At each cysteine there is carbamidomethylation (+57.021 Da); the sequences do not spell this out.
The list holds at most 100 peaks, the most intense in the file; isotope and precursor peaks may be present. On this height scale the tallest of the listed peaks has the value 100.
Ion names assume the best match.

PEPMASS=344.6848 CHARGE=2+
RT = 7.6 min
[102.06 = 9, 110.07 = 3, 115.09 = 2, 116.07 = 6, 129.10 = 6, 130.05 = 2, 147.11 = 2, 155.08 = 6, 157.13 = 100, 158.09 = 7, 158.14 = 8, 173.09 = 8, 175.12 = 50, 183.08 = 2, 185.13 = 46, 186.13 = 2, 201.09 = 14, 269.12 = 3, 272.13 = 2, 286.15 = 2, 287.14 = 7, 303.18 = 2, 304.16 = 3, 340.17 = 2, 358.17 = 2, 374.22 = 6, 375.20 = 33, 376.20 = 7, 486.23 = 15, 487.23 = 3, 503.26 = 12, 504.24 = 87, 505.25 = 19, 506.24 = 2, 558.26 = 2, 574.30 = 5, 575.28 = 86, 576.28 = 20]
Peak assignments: [(129.10, "y1-H2O"), (147.11, "y1"), (157.13, "a2"), (158.14, "a2 M+1"), (185.13, "b2"), (186.13, "b2 M+1"), (486.23, "y5-H2O"), (487.23, "y5-H2O M+1"), (504.24, "y5"), (505.25, "y5 M+1"), (558.26, "y6-NH3"), (575.28, "y6"), (576.28, "y6 M+1")]
Sequence: IAGDANK
Match confidence: 75%

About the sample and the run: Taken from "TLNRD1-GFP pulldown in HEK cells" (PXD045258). Sample from Homo sapiens. Conditions of this sample: strain: HEK293T; material: cell lysate; genotype: transient expression of GFP-TLNRD1; treatment: GFP-TLNRD1 bait; medium: DMEM with 10% fetal bovine serum; extract: GFP-Trap pulldown. The protein sample was treated with trypsin for digestion. The mass spectrometer used was Orbitrap Fusion Lumos, with HCD as the fragmentation method.